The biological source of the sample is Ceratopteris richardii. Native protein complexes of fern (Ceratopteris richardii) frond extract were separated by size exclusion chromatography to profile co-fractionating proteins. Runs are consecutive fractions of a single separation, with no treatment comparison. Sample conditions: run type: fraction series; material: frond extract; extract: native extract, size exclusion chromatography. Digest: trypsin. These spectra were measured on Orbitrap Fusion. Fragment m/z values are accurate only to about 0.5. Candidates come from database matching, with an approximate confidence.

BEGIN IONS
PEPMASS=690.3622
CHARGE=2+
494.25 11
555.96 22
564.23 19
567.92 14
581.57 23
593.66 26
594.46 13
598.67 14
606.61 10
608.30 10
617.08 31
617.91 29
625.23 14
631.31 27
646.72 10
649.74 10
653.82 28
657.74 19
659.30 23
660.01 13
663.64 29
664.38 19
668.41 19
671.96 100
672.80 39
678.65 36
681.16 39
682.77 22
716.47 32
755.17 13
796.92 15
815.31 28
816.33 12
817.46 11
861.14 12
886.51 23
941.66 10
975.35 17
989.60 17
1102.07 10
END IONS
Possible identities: {"FSTGTAVVNEQVK": "strong, 90%"}
Modified residues: none
Formula: C60H98N16O21
Share of listed intensity explained: 22%
Backbone bonds with an ion: 3 of 12
From protein: RRM domain-containing protein (KP509_28G042200, A0A8T2RE39)
Neutral mass: 1378.710 Da
Residues whose order the peaks leave open: F1-T5, V8-K13
Ion assignments:
b5	494.25
y12 2+ or y5	617.08
b7	664.38
prec-H2O 2+	681.16
y6	716.47
y7	815.31
y7 isotope	816.33
y8	886.51